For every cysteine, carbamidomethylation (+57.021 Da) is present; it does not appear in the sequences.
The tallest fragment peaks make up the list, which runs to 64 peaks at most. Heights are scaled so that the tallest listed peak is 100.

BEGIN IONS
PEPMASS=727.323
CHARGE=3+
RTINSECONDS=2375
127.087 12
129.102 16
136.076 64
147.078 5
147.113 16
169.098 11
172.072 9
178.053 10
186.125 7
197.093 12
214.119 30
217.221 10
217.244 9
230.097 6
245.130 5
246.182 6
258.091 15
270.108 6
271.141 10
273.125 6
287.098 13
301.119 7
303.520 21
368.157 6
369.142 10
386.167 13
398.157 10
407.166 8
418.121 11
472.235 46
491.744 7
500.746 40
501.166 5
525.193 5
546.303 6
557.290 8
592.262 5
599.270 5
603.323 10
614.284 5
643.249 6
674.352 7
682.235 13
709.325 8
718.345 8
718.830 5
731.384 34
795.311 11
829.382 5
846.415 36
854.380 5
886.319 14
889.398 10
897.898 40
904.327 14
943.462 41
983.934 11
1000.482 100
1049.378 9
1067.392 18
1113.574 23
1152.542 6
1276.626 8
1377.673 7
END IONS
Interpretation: VNGDPCCTYIGPDGAGHYVK, probability 0.99
PTMs: only the fixed ones
Chemical formula: C93H138N26O31S2
Cleavages seen: 16 of 19
Order taken from the database: V1-N2, P5-C6, H17-Y18
Fragment assignments: 147.113 -> y1 | 246.182 -> y2 | 546.303 -> y4 | 603.323 -> y5 | 674.352 -> y6 | 731.384 -> y7 | 846.415 -> y8 | 943.462 -> y9 | 472.235 -> y9++ | 1000.482 -> y10 | 500.746 -> y10++ | 1113.574 -> y11 | 557.290 -> y11++ | 1276.626 -> y12 | 1377.673 -> y13 | 897.898 -> y16++ | 983.934 -> y18++ | 214.119 -> b2 | 271.141 -> b3 | 386.167 -> b4 | 643.249 -> b6 | 904.327 -> b8 | 1067.392 -> b9 | 129.102 -> y1-H2O | 829.382 -> y8-NH3 | 491.744 -> y10-H2O++ | 889.398 -> y16-NH3++ | 197.093 -> b2-NH3 | 368.157 -> b4-H2O | 369.142 -> b4-NH3 | 886.319 -> b8-H2O | 1049.378 -> b9-H2O | 186.125 -> a2 | 172.072 -> int(NG) | 230.097 -> int(PC-CO) | 258.091 -> int(PC) | 270.108 -> int(GDP) | 287.098 -> int(NGD) | 418.121 -> int(PCC) | 682.235 -> int(PCCTY) | 795.311 -> int(PCCTYI) | 136.076 -> imm. Y

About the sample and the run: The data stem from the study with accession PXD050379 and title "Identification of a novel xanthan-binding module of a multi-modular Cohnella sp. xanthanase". Origin (species): Cohnella sp. The sample: strain: 56 VKM B-36720; genome: JAZDQE000000000; material: culture supernatant (secretome); extract: in-gel tryptic digest. The digestion used trypsin. Fragmentation: HCD; instrument: Q Exactive HF.